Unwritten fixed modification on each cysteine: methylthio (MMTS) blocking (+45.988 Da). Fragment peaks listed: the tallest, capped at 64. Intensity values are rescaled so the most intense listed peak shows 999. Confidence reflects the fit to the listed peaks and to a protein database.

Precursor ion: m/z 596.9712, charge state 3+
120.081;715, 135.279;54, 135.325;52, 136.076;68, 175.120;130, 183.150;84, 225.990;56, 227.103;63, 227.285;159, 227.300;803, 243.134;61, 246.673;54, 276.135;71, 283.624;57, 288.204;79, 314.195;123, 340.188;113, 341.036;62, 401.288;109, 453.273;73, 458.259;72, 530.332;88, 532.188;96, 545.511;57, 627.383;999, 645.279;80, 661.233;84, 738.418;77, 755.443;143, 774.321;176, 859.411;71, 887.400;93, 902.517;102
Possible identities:
#1 LN[Deamidated]GCPIELFQPEILR, probable
Modifications: deamidation on N2
Molecular formula: C80H129N19O23S2
Monoisotopic mass: 1787.8950 Da
Precursor mass error: -1.8 ppm
Explained intensity: 68%
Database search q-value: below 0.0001
Order taken from the database: L1-P5
What each peak is: immonium F at 120.08 | y1 at 175.12 | int PE at 227.10 | int IE at 243.13 | int FQ at 276.14 | y2 at 288.20 | y5++ at 314.20 | int PIE at 340.19 | y3 at 401.29 | int PIEL at 453.27 | y4 at 530.33 | b5 at 532.19 | y5 at 627.38 | b6 at 645.28 | y6-NH3 at 738.42 | y6 at 755.44 | b7 at 774.32 | a8 at 859.41 | b8 at 887.40 | y7 at 902.52

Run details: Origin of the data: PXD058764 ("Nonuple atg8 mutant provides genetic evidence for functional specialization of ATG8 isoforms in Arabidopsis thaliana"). Species: Arabidopsis thaliana. Recorded for this sample: strain: Col-0; material: seedlings, 7-day-old; extract: streptavidin pull-down of biotinylated proteins, on-bead trypsin digest. The protease used was trypsin. Instrument and fragmentation method: Orbitrap Exploris 480, HCD.